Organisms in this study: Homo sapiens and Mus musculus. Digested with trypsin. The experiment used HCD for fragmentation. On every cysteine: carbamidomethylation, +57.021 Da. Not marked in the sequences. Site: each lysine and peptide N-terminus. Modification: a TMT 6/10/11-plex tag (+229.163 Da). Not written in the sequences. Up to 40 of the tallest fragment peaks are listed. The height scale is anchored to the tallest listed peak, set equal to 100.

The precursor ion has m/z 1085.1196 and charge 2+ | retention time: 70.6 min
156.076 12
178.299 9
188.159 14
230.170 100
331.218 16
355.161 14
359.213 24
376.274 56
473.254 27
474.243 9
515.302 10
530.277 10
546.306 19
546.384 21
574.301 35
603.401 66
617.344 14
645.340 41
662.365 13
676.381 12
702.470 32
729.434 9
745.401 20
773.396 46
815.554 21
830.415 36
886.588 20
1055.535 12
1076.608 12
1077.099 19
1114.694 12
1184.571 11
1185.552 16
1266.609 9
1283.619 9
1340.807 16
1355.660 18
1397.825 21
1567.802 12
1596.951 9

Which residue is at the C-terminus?
K, lysine.

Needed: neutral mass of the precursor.
2168.225 Da, from (m/z − 1.00728) × 2.

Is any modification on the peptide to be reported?
No reportable modification.

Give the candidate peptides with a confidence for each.
ENTAQGPGAEVALVGGLK
ID confidence: firm, 99%

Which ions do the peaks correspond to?
376.274 = y1 +K; 546.384 = y3 +GL; 603.401 = y4 +G; 702.470 = y5 +V; 815.554 = y6 +L; 886.588 = y7 +A; 1114.694 = y9 +EV; 359.213 = b1 +E; 473.254 = b2 +N; 574.301 = b3 +T; 645.340 = b4 +A; 773.396 = b5 +Q; 830.415 = b6 +G; 1055.535 = b9 +PGA; 1184.571 = b10 +E; 1266.609 = b11-NH3; 331.218 = a1; 546.306 = a3; 617.344 = a4; 745.401 = a5; 1076.608 = parent-NH3 2+; 355.161 = int. PGAE; 230.170 = tag ion

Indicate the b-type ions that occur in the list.
b1, b2, b3, b4, b5, b6, b9 and b10.